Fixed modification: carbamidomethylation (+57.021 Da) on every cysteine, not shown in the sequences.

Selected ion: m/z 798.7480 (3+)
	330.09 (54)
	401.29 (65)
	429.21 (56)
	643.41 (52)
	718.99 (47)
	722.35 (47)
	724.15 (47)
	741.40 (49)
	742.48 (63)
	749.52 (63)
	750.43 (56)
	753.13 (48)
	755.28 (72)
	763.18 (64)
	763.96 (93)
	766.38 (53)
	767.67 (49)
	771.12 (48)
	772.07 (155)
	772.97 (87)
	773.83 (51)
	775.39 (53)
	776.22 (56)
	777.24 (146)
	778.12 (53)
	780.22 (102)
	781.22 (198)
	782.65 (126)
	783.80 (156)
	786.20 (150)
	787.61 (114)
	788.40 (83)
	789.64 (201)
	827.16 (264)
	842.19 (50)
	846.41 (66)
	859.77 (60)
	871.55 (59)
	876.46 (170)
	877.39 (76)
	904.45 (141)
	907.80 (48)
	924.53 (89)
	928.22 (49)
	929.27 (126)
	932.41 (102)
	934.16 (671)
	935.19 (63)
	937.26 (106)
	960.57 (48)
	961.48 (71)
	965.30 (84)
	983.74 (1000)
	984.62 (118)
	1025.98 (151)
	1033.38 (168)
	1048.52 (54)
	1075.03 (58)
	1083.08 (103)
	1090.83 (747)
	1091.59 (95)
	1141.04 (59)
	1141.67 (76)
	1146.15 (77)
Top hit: LTDVVDVSDEAGLDYLLSKDVK
Match probability: 0.99
Lower-ranked matches: none found
Modifications: none; Formula: C105H172N24O39; Precursor mass error: +0.3 ppm; Intensity explained: 45%; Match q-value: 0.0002; Neutral mass: 2393.222 Da
Peak annotations:
ion	m/z
y18 2+	983.74
y20 2+	1090.83
y17 2+	934.16
y15 2+	827.16
y16 2+	876.46
y19 2+	1033.38
y14 2+	783.80
b7	742.48
y21 2+	1141.04
b20 2+	1075.03
b4	429.21
b3	330.09
b6	643.41

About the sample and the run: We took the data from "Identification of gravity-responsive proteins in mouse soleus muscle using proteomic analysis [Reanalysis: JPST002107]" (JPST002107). The sample derives from Mus musculus. Digestion enzyme: trypsin. Recorded on LTQ Orbitrap Elite. MS2 resolution: low (0.5 m/z tolerance).